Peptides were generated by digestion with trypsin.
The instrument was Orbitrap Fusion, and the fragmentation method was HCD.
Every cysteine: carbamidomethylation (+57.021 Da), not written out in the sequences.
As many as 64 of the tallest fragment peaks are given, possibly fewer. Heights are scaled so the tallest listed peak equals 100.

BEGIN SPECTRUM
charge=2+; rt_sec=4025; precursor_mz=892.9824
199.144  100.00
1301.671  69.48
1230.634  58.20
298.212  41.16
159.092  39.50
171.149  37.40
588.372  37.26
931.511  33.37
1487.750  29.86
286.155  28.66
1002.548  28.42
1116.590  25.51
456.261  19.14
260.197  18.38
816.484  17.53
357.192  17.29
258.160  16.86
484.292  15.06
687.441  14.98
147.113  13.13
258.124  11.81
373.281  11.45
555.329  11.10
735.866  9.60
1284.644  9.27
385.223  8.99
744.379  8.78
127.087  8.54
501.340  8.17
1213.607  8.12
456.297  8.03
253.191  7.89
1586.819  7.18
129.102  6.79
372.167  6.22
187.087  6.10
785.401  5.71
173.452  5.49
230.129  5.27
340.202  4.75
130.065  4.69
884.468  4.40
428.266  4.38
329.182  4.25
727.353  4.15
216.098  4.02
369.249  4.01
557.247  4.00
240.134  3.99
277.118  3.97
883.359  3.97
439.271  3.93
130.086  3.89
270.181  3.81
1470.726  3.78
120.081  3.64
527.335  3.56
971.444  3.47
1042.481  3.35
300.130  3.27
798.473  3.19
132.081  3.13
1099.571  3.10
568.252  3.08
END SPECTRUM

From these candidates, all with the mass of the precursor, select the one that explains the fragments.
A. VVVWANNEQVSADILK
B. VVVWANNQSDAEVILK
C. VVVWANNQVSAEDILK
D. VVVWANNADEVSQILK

(D)

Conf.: 0.99
Matched peaks: 129.102: y1-H2O+; 130.086: y1-NH3+; 147.113: y1+; 159.092: immonium W; 171.149: a2+; 199.144: b2+; 216.098: internal SQ; 230.129: internal WA-CO; 258.124: internal WA; 258.160: internal VW-CO; 260.197: y2+; 286.155: internal VW; 298.212: b3+; 300.130: internal ANN; 329.182: internal SQI; 357.192: internal VWA; 372.167: internal WAN; 373.281: y3+; 385.223: internal VVW; 456.261: internal VVWA; 456.297: a4+; 484.292: b4+; 501.340: y4+; 527.335: a5+; 555.329: b5+; 588.372: y5+; 687.441: y6+; 735.866: y13-NH3++; 744.379: y13++; 785.401: y14-NH3++; 798.473: y7-H2O+; 816.484: y7+; 884.468: prec-NH3++; 931.511: y8+; 1002.548: y9+; 1099.571: y10-NH3+; 1116.590: y10+; 1213.607: y11-NH3+; 1230.634: y11+; 1301.671: y12+; 1470.726: y13-NH3+; 1487.750: y13+; 1586.819: y14+